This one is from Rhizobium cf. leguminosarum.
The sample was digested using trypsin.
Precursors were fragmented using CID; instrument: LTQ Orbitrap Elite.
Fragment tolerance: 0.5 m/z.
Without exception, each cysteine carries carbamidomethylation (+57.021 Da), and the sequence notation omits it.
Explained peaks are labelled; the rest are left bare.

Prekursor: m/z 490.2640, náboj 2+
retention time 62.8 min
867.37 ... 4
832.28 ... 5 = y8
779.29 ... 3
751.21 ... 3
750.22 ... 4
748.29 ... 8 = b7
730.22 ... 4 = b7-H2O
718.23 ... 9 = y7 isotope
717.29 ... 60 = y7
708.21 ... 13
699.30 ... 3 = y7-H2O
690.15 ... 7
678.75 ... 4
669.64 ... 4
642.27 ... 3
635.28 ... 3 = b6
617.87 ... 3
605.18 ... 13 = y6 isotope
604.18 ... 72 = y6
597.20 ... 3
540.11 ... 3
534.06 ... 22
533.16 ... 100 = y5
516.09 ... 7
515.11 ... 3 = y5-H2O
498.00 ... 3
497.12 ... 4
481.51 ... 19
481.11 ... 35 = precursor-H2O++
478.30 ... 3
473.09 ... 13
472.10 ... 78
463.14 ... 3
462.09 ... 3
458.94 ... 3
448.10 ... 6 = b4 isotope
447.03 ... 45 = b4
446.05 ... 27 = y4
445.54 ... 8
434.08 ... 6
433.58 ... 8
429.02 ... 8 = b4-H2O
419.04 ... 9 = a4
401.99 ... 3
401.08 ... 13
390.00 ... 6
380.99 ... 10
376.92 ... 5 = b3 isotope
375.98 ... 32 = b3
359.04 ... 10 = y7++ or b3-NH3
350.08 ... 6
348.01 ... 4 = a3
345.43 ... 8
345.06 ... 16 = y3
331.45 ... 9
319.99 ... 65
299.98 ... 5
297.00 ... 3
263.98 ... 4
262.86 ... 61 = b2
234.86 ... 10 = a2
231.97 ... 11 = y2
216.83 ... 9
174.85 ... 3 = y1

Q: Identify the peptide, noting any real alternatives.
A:
- FDLASTLGR, 99%

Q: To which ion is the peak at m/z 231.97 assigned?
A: That's y2 at m/z 231.97, in other words the last 2 residues (GR), charge 1+.

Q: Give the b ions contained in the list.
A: b2, b3, b4, b6 and b7.

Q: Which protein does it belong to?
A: Glycogen debranching enzyme (A4A59_10735, A0A154IR18, Rhizobium leguminosarum), residues 345 to 353 (other genes whose proteins hold it: 12).

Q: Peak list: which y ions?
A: y1, y2, y3, y4, y5, y6, y7 and y8.